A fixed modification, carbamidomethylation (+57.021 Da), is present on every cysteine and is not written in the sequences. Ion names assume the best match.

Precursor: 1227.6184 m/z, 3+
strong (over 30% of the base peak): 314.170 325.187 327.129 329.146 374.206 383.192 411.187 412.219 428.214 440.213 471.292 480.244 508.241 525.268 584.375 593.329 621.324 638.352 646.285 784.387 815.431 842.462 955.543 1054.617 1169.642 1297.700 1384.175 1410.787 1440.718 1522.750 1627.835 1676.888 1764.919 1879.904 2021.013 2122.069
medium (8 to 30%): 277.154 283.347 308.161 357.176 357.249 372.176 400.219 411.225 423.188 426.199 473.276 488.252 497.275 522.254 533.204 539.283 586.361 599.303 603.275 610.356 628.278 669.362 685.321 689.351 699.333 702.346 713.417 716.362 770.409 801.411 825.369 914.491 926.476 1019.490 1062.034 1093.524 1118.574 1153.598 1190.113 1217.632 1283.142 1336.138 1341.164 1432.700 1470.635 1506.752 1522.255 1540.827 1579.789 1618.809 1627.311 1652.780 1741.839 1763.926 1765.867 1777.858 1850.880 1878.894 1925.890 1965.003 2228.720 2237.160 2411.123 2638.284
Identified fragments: y3 = 357.249, y4 = 471.292, y5 = 584.375, y6 = 713.417, y7 = 842.462, y8 = 955.543, y9 = 1054.617, y10 = 1169.642, y11 = 1297.700, y12 = 1410.787, y13²⁺ = 770.409, y14 = 1676.888, y15 = 1763.926, y18 = 2021.013, y19 = 2122.069, y21²⁺ = 1153.598, y23²⁺ = 1217.632, y24²⁺ = 1283.142, y26²⁺ = 1384.175, y27²⁺ = 1440.718, y28²⁺ = 1522.255, y30²⁺ = 1627.311, y32²⁺ = 1741.839, b3 = 314.170, b4 = 428.214, b5 = 525.268, b6 = 638.352, b7 = 801.411, b8 = 914.491, y30-NH3²⁺ = 1618.809, b4-NH3 = 411.187, b5-NH3 = 508.241, b6-NH3 = 621.324, b7-NH3 = 784.387, a4 = 400.219, a5 = 497.275, a6 = 610.356, int(IY) = 277.154, int(NPI) = 325.187, int(DNP) = 327.129, int(VDN) = 329.146, int(LQD) = 357.176, int(LEE) = 372.176, int(PIY) = 374.206, int(VDNP) = 426.199, int(DNPI) = 440.213, int(NPIY) = 488.252, int(PIYLSD) = 689.351, y15 isotope = 1764.919
Proposed sequence: VVDNPIYLSDMGAALTGAESHELQDVLEEINIPK
Certainty: 99%
Precursor mass error: +1.2 ppm; Matched intensity: 59%; Backbone bonds with an ion: 25 of 33; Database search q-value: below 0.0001; From protein: Lon protease homolog, mitochondrial (LONP1, A0A8P4G4S7); Residues: 378-411; Protein's organism: Dicentrarchus labrax; Measured neutral mass: 3679.833 Da; Order not fixed by the main ion series: S9-D10, G12-A13, A14-L15, G17-E19, I32-K34

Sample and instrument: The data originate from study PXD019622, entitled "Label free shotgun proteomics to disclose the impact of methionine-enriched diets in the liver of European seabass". Source species: Dicentrarchus labrax. Proteins were digested with trypsin. Note that the instrument was Q Exactive.